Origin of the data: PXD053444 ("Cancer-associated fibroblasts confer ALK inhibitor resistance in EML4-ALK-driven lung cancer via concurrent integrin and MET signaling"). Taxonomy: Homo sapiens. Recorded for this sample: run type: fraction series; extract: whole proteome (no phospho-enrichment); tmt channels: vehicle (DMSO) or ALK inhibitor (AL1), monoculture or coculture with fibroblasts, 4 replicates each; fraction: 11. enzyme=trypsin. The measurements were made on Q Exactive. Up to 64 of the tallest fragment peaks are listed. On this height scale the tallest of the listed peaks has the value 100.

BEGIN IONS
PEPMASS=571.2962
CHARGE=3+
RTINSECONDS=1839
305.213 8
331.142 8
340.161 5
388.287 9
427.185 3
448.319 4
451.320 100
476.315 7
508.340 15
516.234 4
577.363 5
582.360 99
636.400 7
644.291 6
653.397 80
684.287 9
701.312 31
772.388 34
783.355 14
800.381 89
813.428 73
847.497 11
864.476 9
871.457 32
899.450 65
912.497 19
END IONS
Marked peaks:
451.320	y1+
582.360	y2+
653.397	y3+
813.428	y4+
912.497	y5+
516.234	b4+
644.291	b5+
701.312	b6+
800.381	b7+
899.450	b8+
684.287	b6-NH3+
783.355	b7-NH3+
772.388	a7+
871.457	a8+
331.142	internal VC[+57.0215]A
305.213	whole tag
Match: QARC[+57.0215]QGVVC[+57.0215]AMK[+304.2071]
Confidence: near certain
Competing matches: none found
PTMs: carbamidomethylation on C4, carbamidomethylation on C9 and a TMTpro tag on K12
Formula: C63[13C]7H123N21[15N]2O20S3
Theoretical neutral mass: 1710.8652 Da
Precursor mass error: +0.9 ppm
Cleavages seen: 8 of 11
Taxon: Homo sapiens
Neutral mass: 1710.867 Da